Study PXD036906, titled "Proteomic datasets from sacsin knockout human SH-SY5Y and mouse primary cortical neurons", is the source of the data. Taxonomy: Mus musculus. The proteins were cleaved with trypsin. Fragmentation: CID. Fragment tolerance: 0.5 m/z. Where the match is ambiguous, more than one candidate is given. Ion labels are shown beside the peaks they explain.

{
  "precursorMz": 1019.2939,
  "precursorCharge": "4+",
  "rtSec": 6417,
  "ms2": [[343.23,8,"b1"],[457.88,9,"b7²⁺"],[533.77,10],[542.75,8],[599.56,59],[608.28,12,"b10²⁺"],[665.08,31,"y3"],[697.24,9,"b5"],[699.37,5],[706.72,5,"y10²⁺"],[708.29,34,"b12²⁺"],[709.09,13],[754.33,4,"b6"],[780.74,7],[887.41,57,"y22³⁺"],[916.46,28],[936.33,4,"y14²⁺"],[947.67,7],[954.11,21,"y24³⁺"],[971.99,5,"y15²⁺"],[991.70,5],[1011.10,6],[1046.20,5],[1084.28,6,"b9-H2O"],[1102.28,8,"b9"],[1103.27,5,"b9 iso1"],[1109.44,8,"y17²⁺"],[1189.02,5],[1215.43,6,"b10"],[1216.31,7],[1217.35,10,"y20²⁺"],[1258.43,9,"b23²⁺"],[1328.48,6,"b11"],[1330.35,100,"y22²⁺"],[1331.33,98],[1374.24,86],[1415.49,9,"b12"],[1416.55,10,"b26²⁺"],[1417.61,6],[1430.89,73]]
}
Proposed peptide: [TMT6plex]-LPSGIGC[Carbamidomethyl]STILSPEGSAQFAAQIFGLNNHLVW[Dioxidation]AK[TMT6plex] (prob. 40%) or something unlisted (prob. 60%)
Neutral mass: 4073.146 Da